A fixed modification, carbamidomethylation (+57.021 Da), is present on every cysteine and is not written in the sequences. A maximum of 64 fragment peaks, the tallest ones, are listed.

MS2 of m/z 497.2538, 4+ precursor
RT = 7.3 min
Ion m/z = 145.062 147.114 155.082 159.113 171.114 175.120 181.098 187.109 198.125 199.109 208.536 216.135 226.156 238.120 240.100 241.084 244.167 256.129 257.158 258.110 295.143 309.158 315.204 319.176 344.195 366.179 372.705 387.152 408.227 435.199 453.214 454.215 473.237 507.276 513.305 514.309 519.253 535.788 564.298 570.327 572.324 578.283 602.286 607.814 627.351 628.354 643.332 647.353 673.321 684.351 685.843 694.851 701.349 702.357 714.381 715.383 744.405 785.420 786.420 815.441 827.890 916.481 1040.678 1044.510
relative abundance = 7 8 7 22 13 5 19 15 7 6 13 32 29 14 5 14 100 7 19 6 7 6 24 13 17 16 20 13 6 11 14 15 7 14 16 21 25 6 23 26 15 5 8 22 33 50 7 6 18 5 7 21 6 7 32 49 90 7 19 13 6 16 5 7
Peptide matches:
1. VSKQEEASGGPTAPKAESGR (0.99)
Modified residues: none | Chemical formula: C81H136N26O32 | Bonds covered: 14 of 19 | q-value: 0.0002 | Protein: Vasodilator-stimulated phosphoprotein (VASP, P50552) | Location: 238-257 | Species: Homo sapiens | Neutral mass: 1984.986 Da | Order not shown by the fragments: V1-S2, Q4-E6, A16-E17, S18-G19
Identified fragments:
175.12 → y1
319.18 → y3
519.25 → y5
647.35 → y6
744.41 → y7
372.71 → y7^2
815.44 → y8
408.23 → y8^2
916.48 → y9
507.28 → y10^2
535.79 → y11^2
564.30 → y12^2
607.81 → y13^2
643.33 → y14^2
187.11 → b2
315.20 → b3
701.35 → b6
827.89 → y17-NH3^2
159.11 → a2
238.12 → internal GPT-H2O
256.13 → internal GPT
344.20 → internal SKQ
387.15 → internal QEE
473.24 → internal SKQE

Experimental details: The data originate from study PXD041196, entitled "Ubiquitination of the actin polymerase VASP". Biological source: Homo sapiens. Myc-VASP immunoprecipitated from HEK293 cells, SDS-PAGE band excised, reduced, alkylated, in-gel digested with ArgC or trypsin, C18 desalted; Easy nLC 1200 with PepMap C18, 45 min gradient, Q Exactive HF DDA top15 HCD. Conditions of this sample: strain: HEK293; material: immunoprecipitated Myc-VASP gel band; genotype: overexpression of Myc-tagged human VASP; treatment: MG-132; dose: 10 µM; time: 1 h; extract: Myc immunoprecipitation. Protein digestion was performed with trypsin. Fragmentation by HCD; spectra measured on Q Exactive HF.